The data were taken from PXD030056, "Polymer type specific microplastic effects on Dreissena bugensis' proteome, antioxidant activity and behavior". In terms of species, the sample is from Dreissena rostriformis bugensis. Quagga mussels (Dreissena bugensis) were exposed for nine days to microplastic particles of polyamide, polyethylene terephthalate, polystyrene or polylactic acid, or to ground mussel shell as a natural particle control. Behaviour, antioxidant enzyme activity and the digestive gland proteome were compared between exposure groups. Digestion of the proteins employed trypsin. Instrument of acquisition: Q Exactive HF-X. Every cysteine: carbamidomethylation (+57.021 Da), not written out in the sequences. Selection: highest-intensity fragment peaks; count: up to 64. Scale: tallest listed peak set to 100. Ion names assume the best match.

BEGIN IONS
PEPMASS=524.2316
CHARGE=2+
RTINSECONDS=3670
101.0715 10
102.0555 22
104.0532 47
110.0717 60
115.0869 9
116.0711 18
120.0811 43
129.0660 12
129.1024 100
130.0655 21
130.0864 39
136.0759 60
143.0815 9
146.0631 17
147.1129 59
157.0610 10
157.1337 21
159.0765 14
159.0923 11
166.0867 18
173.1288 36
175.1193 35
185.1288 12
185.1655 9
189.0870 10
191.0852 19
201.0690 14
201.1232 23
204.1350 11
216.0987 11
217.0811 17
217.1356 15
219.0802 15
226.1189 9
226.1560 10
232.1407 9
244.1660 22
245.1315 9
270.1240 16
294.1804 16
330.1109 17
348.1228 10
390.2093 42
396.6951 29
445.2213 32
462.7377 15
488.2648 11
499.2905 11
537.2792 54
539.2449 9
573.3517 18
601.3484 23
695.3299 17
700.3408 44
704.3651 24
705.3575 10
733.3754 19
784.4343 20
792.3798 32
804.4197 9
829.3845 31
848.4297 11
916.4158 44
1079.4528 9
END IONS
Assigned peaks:
175.1193 → y1 +R
232.1407 → y2 +G
390.2093 → y4 +GT
537.2792 → y5 +F
700.3408 → y6 +Y
829.3845 → y7 +E
916.4158 → y8 +S
219.0802 → b2 +MS
348.1228 → b3 +E
201.0690 → b2-H2O
330.1109 → b3-H2O
191.0852 → a2
216.0987 → internal GTG
102.0555 → immonium E
104.0532 → immonium M
120.0811 → immonium F
136.0759 → immonium Y
Possible peptides:
1) MSEYFGTGR (confidence 99%)
Modifications: none | Chemical formula: C45H66N12O15S | Theoretical neutral mass: 1046.4491 Da | Mass error: -0.5 ppm | Bonds covered: 7 of 8 | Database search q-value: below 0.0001